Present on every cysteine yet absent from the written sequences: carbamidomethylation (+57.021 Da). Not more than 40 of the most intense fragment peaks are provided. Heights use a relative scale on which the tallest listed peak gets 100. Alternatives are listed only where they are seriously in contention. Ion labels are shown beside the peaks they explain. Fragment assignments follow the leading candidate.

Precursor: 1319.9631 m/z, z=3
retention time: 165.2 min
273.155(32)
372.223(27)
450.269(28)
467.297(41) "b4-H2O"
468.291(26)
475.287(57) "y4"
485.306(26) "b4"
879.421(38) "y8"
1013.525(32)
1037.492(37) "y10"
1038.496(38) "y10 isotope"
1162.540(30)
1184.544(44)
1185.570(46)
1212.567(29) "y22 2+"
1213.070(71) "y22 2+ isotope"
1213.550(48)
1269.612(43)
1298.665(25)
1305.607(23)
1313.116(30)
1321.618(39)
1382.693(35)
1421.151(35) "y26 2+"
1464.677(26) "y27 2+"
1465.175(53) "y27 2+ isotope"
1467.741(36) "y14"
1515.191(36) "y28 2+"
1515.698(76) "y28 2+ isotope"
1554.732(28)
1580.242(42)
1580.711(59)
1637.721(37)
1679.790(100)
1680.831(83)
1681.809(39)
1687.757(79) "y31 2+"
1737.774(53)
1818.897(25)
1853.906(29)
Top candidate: (carb)-VLTKVTDETSGCSLTCAQFHPDGLIFGTGTMDSQIK
Estimated confidence: 0.90
From protein: Pre-mRNA-processing factor 19 (PRPF19, Q9UMS4)
Location: 340-375
Neutral mass: 3956.867 Da

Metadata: In terms of species, the sample is from Homo sapiens. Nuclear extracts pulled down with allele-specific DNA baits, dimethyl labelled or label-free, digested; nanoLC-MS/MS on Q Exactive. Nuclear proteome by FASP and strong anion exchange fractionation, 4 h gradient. Recorded for this sample: strain: LoVo. Digestion was done with trypsin. Which fragmentation method? HCD.